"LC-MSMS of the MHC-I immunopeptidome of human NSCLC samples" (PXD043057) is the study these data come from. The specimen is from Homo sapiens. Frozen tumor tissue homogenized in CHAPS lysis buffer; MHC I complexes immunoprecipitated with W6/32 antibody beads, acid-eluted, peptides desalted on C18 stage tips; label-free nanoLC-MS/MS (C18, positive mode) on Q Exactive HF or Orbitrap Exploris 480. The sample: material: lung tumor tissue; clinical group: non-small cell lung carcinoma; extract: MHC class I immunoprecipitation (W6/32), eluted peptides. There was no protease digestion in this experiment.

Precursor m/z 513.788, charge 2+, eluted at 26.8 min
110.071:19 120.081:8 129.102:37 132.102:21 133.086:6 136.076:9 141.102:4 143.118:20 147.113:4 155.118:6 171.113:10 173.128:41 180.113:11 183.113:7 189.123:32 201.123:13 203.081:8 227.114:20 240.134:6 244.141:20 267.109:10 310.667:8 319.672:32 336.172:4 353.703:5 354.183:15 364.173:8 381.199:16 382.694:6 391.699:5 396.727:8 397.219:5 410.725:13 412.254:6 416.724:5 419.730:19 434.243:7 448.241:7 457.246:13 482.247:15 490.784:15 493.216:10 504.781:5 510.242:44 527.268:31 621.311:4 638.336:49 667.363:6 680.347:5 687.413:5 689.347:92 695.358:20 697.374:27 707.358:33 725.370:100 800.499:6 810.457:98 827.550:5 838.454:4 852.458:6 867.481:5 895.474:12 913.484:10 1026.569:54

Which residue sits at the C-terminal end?
Residue: leucine or isoleucine (L/I).

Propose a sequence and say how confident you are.
SRHEKSLGL (secure, 99%)

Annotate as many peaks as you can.
725.370 b(6)
810.457 a(7)
1026.569 prec
638.336 b(5)
510.242 b(4)
173.128 int. SL-CO
707.358 b(6)-H2O
319.672 b(5)^2
189.123 y(2)
697.374 a(6)
132.102 y(1)
227.114 b(2)-NH3
244.141 b(2)
110.071 imm. H
419.730 b(7)^2
381.199 b(3)
354.183 b(6)-H2O^2
482.247 a(4)
410.725 b(7)-H2O^2
201.123 int. SL
895.474 b(8)
171.113 y(2)-H2O
267.109 int. HE
493.216 b(4)-NH3
364.173 b(3)-NH3
310.667 b(5)-H2O^2
448.241 b(8)^2
183.113 int. SL-H2O
504.781 prec-H2O^2
867.481 a(8)
621.311 b(5)-NH3
838.454 b(7)

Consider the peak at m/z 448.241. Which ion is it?
Peak at m/z 448.241, assigned b(8)^2: the first 8 residues (SRHEKSLG), charge 2+.

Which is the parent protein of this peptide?
Transcription factor E2F4 (E2F4, Q16254), residues 16 to 24; it is shared, with other genes numbering 1.

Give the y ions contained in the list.
y1 and y2.